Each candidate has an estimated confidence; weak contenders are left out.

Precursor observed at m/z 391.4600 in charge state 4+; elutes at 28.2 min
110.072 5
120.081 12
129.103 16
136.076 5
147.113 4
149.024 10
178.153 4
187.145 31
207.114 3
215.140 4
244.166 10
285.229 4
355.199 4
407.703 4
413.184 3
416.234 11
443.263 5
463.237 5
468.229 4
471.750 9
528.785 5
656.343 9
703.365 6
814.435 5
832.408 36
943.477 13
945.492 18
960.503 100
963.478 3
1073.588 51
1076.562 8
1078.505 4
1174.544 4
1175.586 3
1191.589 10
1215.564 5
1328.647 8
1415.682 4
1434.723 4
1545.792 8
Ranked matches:
1. KMKNYNKPWEPK	0.90
Molecular formula: C72H111N19O18S
Calculated monoisotopic mass: 1561.8075 Da
Precursor mass error: +2.2 ppm
Explained intensity: 12%
Bond coverage: 5 of 11
Protein: ATP synthase F(0) complex subunit 8 (MT-ATP8, P03928)
Location: 43-54
Measured neutral mass: 1561.811 Da
Peak assignments: y1 at 147.113, y2 at 244.166, y5 at 656.343, y9 at 1175.586, y11 at 1434.723, y1-H2O at 129.103, y3-H2O at 355.199, Y immonium at 136.076

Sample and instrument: The sample is from Homo sapiens. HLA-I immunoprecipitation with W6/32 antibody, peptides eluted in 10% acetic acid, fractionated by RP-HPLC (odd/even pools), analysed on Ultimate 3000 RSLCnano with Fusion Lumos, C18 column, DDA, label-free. Recorded for this sample: strain: ECN90 beta-cell line; material: pancreatic beta cells; treatment: interferon-alpha; fraction: odd HPLC fractions pool. The peptides were not produced by a protease digestion step.